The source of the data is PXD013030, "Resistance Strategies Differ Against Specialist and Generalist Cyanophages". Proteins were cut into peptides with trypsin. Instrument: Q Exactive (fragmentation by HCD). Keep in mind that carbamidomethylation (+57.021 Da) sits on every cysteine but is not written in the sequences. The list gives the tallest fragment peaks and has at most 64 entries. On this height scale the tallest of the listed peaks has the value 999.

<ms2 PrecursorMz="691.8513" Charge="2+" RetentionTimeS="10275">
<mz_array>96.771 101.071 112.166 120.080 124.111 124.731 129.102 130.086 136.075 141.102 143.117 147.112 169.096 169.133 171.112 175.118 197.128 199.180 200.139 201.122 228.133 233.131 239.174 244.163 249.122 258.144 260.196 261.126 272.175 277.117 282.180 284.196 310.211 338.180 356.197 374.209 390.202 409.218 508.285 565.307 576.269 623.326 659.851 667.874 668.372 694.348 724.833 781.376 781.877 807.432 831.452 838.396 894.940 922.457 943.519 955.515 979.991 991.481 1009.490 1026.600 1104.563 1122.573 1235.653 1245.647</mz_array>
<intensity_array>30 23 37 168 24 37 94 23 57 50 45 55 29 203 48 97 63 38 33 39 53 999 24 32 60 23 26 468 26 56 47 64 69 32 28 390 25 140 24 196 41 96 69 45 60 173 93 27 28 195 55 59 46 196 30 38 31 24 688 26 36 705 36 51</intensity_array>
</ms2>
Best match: M(+15.99)ILSDLEGVAYR
Match confidence: 99%
Could also be: none
Theoretical neutral mass: 1381.6912 Da
Precursor mass error: -2.2 ppm
Backbone bonds with an ion: 11 of 11
Order taken from the database: none
Identified fragments: {"imm Y": 136.075, "internal VA-CO": 143.117, "internal VA": 171.112, "y1": 175.118, "b2-CH4SO": 197.128, "internal LS": 201.122, "internal GVA": 228.133, "a2": 233.131, "b2": 261.126, "b3-CH4SO": 310.211, "y2": 338.180, "b3-H2O": 356.197, "b3": 374.209, "y3": 409.218, "y4": 508.285, "y5": 565.307, "b5": 576.269, "parent-CH4SO²⁺": 659.851, "y6": 694.348, "y7": 807.432, "y8": 922.457, "y9-H2O": 991.481, "y9": 1009.490, "y10-H2O": 1104.563, "y10": 1122.573, "y11": 1235.653}